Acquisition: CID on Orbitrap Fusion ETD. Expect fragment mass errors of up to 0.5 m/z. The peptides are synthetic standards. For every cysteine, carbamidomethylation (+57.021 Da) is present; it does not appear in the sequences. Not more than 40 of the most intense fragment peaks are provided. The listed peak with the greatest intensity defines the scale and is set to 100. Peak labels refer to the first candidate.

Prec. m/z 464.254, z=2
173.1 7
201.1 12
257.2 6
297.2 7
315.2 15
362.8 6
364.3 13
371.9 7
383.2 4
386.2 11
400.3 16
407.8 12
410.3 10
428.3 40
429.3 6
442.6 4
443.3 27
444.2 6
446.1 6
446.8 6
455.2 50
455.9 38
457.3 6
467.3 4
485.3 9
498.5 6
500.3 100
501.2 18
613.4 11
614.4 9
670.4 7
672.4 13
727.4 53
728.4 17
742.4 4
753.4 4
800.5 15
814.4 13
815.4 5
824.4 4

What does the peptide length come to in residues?
Length: 10 residues.

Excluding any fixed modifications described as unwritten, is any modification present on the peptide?
None.

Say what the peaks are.
mz,ion
173.1,a2
201.1,b2
297.2,b4-H2O
315.2,b4
364.3,y8++
386.2,y3
400.3,a5
407.8,y9++
410.3,b5-H2O
428.3,b5
429.3,b5 M+1
443.3,y4
444.2,y4 M+1
455.2,parent-H2O++
457.3,a6
467.3,b6-H2O
485.3,b6
500.3,y5
501.2,y5 M+1
613.4,y6
670.4,y7
727.4,y8
728.4,y8 M+1
753.4,b9
814.4,y9
815.4,y9 M+1

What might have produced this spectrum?
* LSGGLGGPNR, 99%

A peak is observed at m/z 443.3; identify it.
m/z 443.3 is identified as y4, representing the last 4 residues (GPNR), charge 1+.

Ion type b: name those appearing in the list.
b2, b4, b5, b6 and b9.

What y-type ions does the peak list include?
y3, y4, y5, y6, y7, y8 and y9.